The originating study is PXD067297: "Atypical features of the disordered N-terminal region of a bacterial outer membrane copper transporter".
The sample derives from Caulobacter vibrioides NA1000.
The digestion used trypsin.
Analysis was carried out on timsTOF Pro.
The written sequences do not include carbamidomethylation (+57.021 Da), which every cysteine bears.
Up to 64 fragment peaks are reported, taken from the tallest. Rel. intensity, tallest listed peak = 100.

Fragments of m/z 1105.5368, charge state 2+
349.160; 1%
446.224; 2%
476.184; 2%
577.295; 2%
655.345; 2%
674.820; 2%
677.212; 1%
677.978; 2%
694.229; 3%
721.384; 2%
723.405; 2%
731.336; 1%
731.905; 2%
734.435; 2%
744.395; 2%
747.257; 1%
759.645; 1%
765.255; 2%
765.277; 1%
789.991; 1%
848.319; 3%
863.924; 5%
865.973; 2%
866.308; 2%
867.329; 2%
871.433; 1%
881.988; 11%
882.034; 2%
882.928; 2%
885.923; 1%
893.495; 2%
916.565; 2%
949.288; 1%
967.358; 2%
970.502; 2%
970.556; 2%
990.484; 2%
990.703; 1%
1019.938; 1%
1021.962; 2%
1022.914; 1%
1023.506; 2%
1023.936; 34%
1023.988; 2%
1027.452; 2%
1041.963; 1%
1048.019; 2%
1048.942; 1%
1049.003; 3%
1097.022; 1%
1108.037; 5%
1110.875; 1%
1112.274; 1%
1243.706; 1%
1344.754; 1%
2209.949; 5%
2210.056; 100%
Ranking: {"N[Deamidated]GAYDGDATTPALAAVFKPSDK": "fairly confident, 90%"}
Chemical formula: C97H148N24O35 | Error: +2.3 ppm | Bonds covered: 7 of 21 | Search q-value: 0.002
Ion assignments:
* 446.224 = y(4)
* 721.384 = y(6)
* 1243.706 = y(12)
* 1344.754 = y(13)
* 723.405 = y(14)^2+
* 1048.019 = y(21)^2+
* 694.229 = b(7)
* 765.277 = b(8)
* 866.308 = b(9)
* 967.358 = b(10)
* 882.928 = b(18)^2+
* 677.212 = b(7)-NH3
* 747.257 = b(8)-H2O
* 848.319 = b(9)-H2O
* 1023.988 = b(21)-NH3^2+
* 1097.022 = p-NH3^2+
* 2210.056 = p